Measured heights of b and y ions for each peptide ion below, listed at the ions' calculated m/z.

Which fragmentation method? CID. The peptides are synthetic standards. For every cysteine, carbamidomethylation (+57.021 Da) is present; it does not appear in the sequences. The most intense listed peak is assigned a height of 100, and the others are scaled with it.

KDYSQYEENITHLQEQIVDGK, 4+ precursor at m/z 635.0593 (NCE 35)
[204.13,7] [y2]
[244.13,3] [b2]
[266.16,1] [y5++]
[311.65,3] [b5++]
[319.16,10] [y3]
[330.19,2] [y6++]
[389.54,2] [y10+++]
[393.18,10] [b6++]
[394.71,4] [y7++]
[407.19,7] [b3]
[418.23,42] [y4]
[423.23,2] [y11+++]
[457.70,28] [b7++]
[458.74,4] [y8++]
[460.92,2] [y12+++]
[494.22,7] [b4]
[503.56,3] [b12+++]
[515.28,3] [y9++]
[522.22,25] [b8++]
[531.31,29] [y5]
[541.25,2] [b13+++]
[541.95,9] [y14+++]
[579.24,20] [b9++]
[583.81,30] [y10++]
[584.96,18] [y15+++]
[622.28,72] [b5]
[626.96,49] [b15+++]
[639.32,1] [y16+++]
[659.37,12] [y6]
[669.64,18] [b16+++]
[682.00,4] [y17+++]
[686.31,5] [b11++]
[690.88,19] [y12++]
[707.34,33] [b17+++]
[711.01,2] [y18+++]
[740.36,12] [b18+++]
[747.90,64] [y13++]
[754.84,5] [b12++]
[765.37,2] [y19+++]
[778.70,2] [b19+++]
[785.35,24] [b6]
[788.41,21] [y7]
[797.71,2] [b20+++]
[803.71,27] [y20+++]
[811.38,10] [b13++]
[812.42,100] [y14++]
[875.41,32] [b14++]
[876.94,33] [y15++]
[914.39,12] [b7]
[916.47,10] [y8]
[939.93,10] [b15++]
[958.47,13] [y16++]
[1003.96,30] [b16++]
[1029.56,12] [y9]
[1043.43,4] [b8]
[1060.50,4] [b17++]
[1066.02,2] [y18++]
[1157.47,5] [b9]

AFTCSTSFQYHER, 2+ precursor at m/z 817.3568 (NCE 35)
[304.16,20] [y2]
[320.16,7] [b3]
[441.22,36] [y3]
[480.19,3] [b4]
[534.25,6] [y8++]
[567.22,7] [b5]
[577.76,4] [y9++]
[604.28,72] [y4]
[657.78,30] [y10++]
[668.27,4] [b6]
[708.30,100] [y11++]
[732.34,42] [y5]
[755.30,11] [b7]
[781.84,53] [y12++]
[879.41,63] [y6]
[902.37,2] [b8]
[966.44,70] [y7]
[1030.43,9] [b9]
[1067.49,57] [y8]
[1154.52,49] [y9]
[1193.49,11] [b10]
[1314.55,18] [y10]
[1330.55,23] [b11]
[1415.60,11] [y11]
[1459.59,17] [b12]

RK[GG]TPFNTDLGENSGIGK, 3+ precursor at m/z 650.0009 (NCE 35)
[204.13,4] [y2]
[317.22,2] [y3]
[372.71,4] [b5++]
[374.24,4] [y4]
[399.25,2] [b2]
[429.73,8] [b6++]
[437.74,4] [y9++]
[461.27,5] [y5]
[480.26,13] [b7++]
[495.25,1] [y10++]
[500.29,9] [b3]
[537.77,32] [b8++]
[545.77,3] [y11++]
[575.31,13] [y6]
[594.31,72] [b9++]
[597.35,2] [b4]
[602.79,3] [y12++]
[622.82,19] [b10++]
[687.34,11] [b11++]
[704.36,13] [y7]
[724.85,6] [y14++]
[744.42,16] [b5]
[761.38,100] [y8]
[787.88,7] [b13++]
[816.39,4] [b14++]
[858.46,24] [b6]
[872.93,43] [b15++]
[874.46,23] [y9]
[901.45,7] [b16++]
[959.51,1] [b7]
[989.49,10] [y10]
[1074.53,2] [b8]
[1090.54,4] [y11]

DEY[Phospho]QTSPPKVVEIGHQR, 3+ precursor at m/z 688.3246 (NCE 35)
[245.08,5] [b2]
[303.18,4] [y2]
[305.67,4] [y5++]
[370.20,2] [y6++]
[419.73,6] [y7++]
[440.24,9] [y3]
[469.26,2] [y8++]
[488.11,14] [b3]
[497.26,24] [y4]
[533.31,5] [y9++]
[563.73,2] [b9++]
[581.84,10] [y10++]
[610.34,13] [y5]
[613.26,11] [b10++]
[616.17,10] [b4]
[630.36,100] [y11++]
[662.79,7] [b11++]
[673.88,40] [y12++]
[717.21,9] [b5]
[724.40,44] [y13++]
[727.32,3] [b12++]
[739.38,20] [y6]
[788.43,37] [y14++]
[804.24,8] [b6]
[812.37,1] [b14++]
[838.45,10] [y7]
[880.90,4] [b15++]
[901.30,7] [b7]
[909.95,60] [y15++]
[937.52,4] [y8]
[944.93,4] [b16++]
[1225.51,3] [b10]
[1324.58,1] [b11]
[1453.62,2] [b12]